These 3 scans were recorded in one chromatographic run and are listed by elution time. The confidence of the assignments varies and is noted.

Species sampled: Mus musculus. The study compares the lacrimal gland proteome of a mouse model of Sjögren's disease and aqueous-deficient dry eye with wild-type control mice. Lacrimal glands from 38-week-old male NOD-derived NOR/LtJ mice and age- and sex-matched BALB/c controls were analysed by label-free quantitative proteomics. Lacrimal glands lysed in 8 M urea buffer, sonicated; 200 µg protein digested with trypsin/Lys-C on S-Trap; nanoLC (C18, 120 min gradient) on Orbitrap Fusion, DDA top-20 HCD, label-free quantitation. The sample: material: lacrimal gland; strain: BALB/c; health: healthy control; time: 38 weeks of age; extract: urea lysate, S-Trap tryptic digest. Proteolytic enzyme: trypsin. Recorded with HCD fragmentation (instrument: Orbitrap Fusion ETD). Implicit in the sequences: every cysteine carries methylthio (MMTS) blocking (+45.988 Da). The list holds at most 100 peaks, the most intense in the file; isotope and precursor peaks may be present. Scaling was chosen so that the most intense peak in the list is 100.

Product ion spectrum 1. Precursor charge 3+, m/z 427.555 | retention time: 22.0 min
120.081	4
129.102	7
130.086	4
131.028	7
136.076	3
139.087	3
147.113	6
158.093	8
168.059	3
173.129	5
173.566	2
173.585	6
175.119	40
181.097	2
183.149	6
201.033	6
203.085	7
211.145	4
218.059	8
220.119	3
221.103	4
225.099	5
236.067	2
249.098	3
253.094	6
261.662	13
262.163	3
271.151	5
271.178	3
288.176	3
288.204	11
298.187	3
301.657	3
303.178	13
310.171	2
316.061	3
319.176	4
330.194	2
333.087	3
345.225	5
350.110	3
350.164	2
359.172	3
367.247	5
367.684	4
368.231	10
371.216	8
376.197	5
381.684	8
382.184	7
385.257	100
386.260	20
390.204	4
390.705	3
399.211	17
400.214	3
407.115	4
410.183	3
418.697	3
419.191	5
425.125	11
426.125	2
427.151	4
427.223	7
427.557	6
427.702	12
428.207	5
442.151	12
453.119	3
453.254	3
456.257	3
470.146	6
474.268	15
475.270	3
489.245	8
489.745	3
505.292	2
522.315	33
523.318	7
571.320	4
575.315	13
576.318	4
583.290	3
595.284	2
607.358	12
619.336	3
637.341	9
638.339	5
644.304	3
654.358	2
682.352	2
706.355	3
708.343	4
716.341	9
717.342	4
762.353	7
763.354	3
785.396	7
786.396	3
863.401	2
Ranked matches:
1. RNQPMT[Dehydrated]PEAVR [high, 90%]
PTMs: dehydration on T6
Calculated mass: 1279.6455 Da
Order not shown by the fragments: R1-N2, A9-V10
Peak labels:
- y1, 175.119
- b3, 399.211
- y4, 474.268
- y1-NH3, 158.093
- a3, 371.216
- y7, 785.396
- p^3, 427.557
- b2, 271.151
- y3, 345.225
- y5, 571.320
- y7 isotope, 786.396
- b3 isotope, 400.214
- y4 isotope, 475.270
- y4-H2O, 456.257
- y6, 654.358

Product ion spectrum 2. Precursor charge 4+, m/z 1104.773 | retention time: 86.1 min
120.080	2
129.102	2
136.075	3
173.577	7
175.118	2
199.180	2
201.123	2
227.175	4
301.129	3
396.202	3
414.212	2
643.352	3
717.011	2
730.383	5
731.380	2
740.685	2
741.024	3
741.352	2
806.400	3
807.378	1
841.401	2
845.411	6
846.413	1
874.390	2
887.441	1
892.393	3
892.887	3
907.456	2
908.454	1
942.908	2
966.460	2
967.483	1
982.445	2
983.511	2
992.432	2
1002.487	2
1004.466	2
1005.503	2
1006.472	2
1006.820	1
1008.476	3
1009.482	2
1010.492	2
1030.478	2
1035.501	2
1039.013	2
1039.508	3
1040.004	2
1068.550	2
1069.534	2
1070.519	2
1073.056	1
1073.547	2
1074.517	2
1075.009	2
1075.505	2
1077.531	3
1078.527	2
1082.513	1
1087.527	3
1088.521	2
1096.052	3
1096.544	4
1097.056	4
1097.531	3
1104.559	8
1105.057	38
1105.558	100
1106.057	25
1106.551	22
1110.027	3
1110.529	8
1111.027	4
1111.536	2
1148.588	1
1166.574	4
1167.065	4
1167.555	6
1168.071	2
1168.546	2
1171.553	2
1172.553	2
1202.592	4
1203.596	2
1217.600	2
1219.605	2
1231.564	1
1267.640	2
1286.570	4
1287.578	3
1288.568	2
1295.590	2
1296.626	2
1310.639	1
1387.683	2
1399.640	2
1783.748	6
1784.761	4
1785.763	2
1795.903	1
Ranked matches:
1. HEAFESDLAAHQDRVEQIAAIAQELNELDYYDSPSVNAR picked at isotope +1 [moderate, 75%]
2. HEAFESDLAAHQDRVEQIAAIAQ[Deamidated]ELNELDYYDSPSVNAR [very low, 10%]
Peak labels (first sequence):
- b20^2 isotope, 1110.529
- y8, 845.411
- y7, 730.383
- b20^2 2nd isotope, 1111.027
- y11, 1286.570
- b21^2, 1166.574
- y6, 643.352
- y11 isotope, 1287.578
- b20^2, 1110.027
- y9, 1008.476
- imm. Y, 136.075
- b19^2 isotope, 1075.009
- y8-H2O^2, 414.212
- y1, 175.118
- y9 2nd isotope, 1010.492
- y9 isotope, 1009.482
- y7 isotope, 731.380
- b20^2 3rd isotope, 1111.536
- y12, 1399.640
- y10, 1171.553
- b19^2 2nd isotope, 1075.505
- b17^2, 982.445
- b18-NH3^2, 1030.478
- imm. F, 120.080
- y10 isotope, 1172.553
- y22-H2O^2, 1217.600
- b19^2, 1074.517
- b24^3, 887.441
- y8 isotope, 846.413

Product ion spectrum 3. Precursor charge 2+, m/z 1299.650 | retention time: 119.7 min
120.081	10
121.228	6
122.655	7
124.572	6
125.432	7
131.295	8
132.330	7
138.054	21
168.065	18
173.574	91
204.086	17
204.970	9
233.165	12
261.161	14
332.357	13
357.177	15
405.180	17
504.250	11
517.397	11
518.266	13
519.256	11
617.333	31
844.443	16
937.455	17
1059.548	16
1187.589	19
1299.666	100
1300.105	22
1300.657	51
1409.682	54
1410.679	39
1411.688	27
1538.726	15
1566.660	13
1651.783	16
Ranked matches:
1. IFEQVLSELEPLCLAEQDFISK picked at isotope +1 [high, 90%]
PTMs: only the fixed ones
Calculated mass: 2596.2805 Da
Order not shown by the fragments: I1-F2, E3-Q4, L6-E8, P11-L14, A15-K22
Peak labels:
- y12, 1409.682
- y12 isotope, 1410.679
- b5, 617.333
- y12 2nd isotope, 1411.688
- y8, 937.455
- int FEQ, 405.180
- y14, 1651.783
- y13, 1538.726
- int EQV, 357.177
- b2, 261.161
- b4, 518.266
- a2, 233.165
- int FEQV, 504.250
- imm. F, 120.081